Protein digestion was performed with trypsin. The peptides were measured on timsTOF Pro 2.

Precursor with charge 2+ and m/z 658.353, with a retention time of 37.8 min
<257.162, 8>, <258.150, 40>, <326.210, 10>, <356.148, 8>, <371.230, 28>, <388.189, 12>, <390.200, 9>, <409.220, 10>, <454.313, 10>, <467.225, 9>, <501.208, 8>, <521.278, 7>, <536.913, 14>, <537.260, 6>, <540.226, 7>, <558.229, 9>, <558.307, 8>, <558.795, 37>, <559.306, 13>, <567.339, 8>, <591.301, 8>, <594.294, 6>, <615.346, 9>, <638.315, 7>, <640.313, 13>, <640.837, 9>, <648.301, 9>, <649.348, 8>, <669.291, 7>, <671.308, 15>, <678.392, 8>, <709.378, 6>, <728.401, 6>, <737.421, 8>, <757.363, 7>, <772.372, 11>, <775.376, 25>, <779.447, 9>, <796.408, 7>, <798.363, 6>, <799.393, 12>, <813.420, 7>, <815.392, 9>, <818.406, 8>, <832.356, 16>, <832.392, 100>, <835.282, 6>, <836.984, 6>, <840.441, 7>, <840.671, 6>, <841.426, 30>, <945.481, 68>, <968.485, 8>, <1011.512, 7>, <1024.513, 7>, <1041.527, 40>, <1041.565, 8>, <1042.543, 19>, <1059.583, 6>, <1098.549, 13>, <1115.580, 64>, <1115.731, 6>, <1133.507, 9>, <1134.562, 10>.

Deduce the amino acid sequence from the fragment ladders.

The precursor sits at m/z 658.353 with charge 2+, so the neutral mass is 1314.691 Da.

y series | from C-terminus | start H2O + H+ (19.018):
y(n) 390.200: +371.182 = a gap (residues unknown)
y(n) 537.260: +147.060 = F
y(n) 638.315: +101.055 = T
y(n) 775.376: +137.061 = H
y(n) 832.392: +57.016 = G
y(n) 945.481: +113.089 = L/I
y(n) 1115.580: +170.099 = maybe A + V, or G + L/I; order not shown
The gap from the last y ion to the whole peptide (MH+) is 200.12, which corresponds to maybe L/I + S, or T + V; order not shown

From the N-terminus, the b series, with one proton (1.007) as its origin:
b(n) 258.150: +257.143 = maybe E + K, or R + T; order not shown
b(n) 371.230: +113.080 = L/I
b(n) 678.392: +307.162 = a gap (residues unknown)
b(n) 779.447: +101.055 = T
b(n) 1041.527: +262.080 = maybe D + F, or D + M(+15.99), or M + M; order not shown
Delta (MH+ - H2O - last b): 256.16 = maybe K + Q; order not shown

Between the cleavages of b 258.150 and y 1115.580, by the precursor mass: 57.02 = G
Between the cleavages of b 1041.527 and y 390.200, by the precursor mass: 115.02 = D

Partial sequence: <gap 200.12>GLLGHTFD<gap 256.16>. L = Leu or Ile.

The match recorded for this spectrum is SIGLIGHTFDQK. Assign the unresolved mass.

SI weighs 200.116, for the gap of 200.12.
QK weighs 256.154, for the gap of 256.16.
The peptide's calculated mass is 1314.693 Da.

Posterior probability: 0.99
Identified fragments: 257.162: y2-18 | 258.150: b3 | 371.230: b4 | 388.189: y6(2+) | 390.200: y3 | 409.220: internal IGHT | 501.208: internal HTFD | 521.278: b10(2+) | 537.260: y4 | 638.315: y5 | 649.348: precursor-18(2+) | 678.392: b7 | 757.363: y6-18 | 775.376: y6 | 779.447: b8 | 832.392: y7 | 945.481: y8 | 1041.527: b10 | 1098.549: y10-17 | 1115.580: y10